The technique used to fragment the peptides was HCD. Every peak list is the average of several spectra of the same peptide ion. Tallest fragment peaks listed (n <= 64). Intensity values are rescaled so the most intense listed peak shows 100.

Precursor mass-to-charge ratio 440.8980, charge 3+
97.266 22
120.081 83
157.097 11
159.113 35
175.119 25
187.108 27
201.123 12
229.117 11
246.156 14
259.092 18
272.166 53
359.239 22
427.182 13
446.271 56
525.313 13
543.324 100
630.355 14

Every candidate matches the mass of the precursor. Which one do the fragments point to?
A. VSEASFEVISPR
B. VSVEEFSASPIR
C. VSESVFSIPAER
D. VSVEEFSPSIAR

The peptide is VSVEEFSPSIAR (D). Matching b and y ions: 3 for A, 5 for B, 2 for C and 8 for D.

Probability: 99%
Marked peaks:
543.324	y5
120.081	immonium F
446.271	y4
272.166	y5++
159.113	a2
187.108	b2
175.119	y1
359.239	y3
259.092	internal EE
246.156	y2
630.355	y6
525.313	y5-H2O
201.123	internal SI
229.117	internal VE